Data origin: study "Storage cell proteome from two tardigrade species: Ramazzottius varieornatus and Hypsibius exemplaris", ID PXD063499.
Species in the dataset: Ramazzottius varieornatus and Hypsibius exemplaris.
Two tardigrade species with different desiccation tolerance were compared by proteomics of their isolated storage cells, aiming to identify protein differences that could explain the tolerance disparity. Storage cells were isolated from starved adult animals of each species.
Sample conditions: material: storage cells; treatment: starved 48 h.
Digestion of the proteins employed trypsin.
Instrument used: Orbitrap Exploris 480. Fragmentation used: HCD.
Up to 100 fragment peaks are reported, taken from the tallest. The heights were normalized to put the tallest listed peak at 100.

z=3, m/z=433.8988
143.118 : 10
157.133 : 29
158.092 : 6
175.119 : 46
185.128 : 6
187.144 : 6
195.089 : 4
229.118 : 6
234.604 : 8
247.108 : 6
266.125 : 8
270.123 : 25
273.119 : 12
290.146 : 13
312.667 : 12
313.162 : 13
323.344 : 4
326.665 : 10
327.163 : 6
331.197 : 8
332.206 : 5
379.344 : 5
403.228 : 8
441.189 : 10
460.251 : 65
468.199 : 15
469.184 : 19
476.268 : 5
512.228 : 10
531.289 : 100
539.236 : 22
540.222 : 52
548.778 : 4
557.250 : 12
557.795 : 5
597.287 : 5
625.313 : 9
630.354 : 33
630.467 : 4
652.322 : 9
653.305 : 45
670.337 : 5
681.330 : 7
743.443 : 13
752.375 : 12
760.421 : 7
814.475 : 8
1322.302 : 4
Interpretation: QYGHALVAGIDR (confidence 0.99)
PTMs: none
Elemental formula: C57H90N18O17
Calculated mass: 1298.6731 Da
Explained intensity: 81%
Measured neutral mass: 1298.675 Da
Order taken from the database: Q1-G3
Peak identities: 157.133 = internal-AL-CO | 158.092 = y1-NH3 | 175.119 = y1 | 185.128 = internal-AL | 195.089 = internal-GH | 229.118 = internal-ID | 234.604 = b4-H2O 2+ | 266.125 = internal-GHA | 270.123 = b5-H2O 2+ | 273.119 = y2-NH3 | 290.146 = y2 | 326.665 = b6-H2O 2+ | 403.228 = y3 | 460.251 = y4 | 468.199 = b4-H2O | 469.184 = b4-NH3 | 476.268 = y9 2+ | 531.289 = y5 | 539.236 = b5-H2O | 540.222 = b5-NH3 | 557.250 = b5 | 630.354 = y6 | 652.322 = b6-H2O | 653.305 = b6-NH3 | 670.337 = b6 | 743.443 = y7 | 752.375 = b7-NH3 | 814.475 = y8